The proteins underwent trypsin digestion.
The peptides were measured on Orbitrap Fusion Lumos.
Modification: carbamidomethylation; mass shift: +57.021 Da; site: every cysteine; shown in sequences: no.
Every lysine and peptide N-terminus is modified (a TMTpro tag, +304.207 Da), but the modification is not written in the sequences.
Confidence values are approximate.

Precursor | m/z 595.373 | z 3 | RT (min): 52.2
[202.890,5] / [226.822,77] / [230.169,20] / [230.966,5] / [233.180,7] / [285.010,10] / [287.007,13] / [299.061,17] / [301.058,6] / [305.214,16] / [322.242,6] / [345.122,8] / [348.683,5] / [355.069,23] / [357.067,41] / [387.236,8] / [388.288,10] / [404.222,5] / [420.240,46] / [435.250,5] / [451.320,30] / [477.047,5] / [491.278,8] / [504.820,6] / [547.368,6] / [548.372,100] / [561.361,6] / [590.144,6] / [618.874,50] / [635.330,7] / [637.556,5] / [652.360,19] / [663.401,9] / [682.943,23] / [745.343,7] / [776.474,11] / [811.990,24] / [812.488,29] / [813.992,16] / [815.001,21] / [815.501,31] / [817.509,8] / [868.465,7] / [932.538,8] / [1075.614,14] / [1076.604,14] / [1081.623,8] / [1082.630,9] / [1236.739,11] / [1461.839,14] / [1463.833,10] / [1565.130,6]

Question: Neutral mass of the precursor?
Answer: A neutral mass of 1783.097 Da follows from (m/z − 1.00728) × 3.

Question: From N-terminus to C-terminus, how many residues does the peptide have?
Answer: The peptide has 8 residues.

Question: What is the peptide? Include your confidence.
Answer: N(deam)GVKIDPK 98%

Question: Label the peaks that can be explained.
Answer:
305.21	intact tag
420.24	b1
451.32	y1
504.82	b4++
548.37	y2
561.36	b5++
618.87	b6++
663.40	y3
682.94	y7++
776.47	y4
1236.74	b6

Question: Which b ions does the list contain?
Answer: b1, b4, b5 and b6.